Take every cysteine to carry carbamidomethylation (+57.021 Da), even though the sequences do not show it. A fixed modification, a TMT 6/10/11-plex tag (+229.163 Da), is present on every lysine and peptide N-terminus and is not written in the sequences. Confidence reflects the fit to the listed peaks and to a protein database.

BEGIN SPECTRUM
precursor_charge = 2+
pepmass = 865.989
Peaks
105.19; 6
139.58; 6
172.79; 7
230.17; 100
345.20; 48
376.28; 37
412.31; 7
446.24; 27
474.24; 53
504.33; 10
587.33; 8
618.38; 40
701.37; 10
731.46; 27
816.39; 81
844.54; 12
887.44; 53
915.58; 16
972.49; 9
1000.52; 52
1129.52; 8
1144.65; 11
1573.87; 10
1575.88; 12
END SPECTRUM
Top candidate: DEINDALINQK (99%)
Chemical formula: C69[13C]8H129N17[15N]2O25
Monoisotopic mass: 1729.9616 Da
Backbone bonds with an ion: 10 of 10
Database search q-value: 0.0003
From protein: Serine/threonine-protein kinase MARK1 (MARK1, Q9P0L2)
Residues: 347-357
Precursor neutral mass: 1729.963 Da
Order taken from the database: none
Ions assigned:
230.17 → intact tag
345.20 → b1
376.28 → y1
446.24 → a2
474.24 → b2
504.33 → y2
587.33 → b3
618.38 → y3
701.37 → b4
731.46 → y4
816.39 → b5
844.54 → y5
887.44 → b6
915.58 → y6
1000.52 → b7
1144.65 → y8

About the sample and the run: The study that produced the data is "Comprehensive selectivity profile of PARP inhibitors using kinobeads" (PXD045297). The sample analysed here came from Homo sapiens. Sample conditions: material: lysate mix of HEK293, K-562, HepG2 cells and placenta; method: kinobeads pull-down, TMT labelled. Proteins were cut into peptides with trypsin.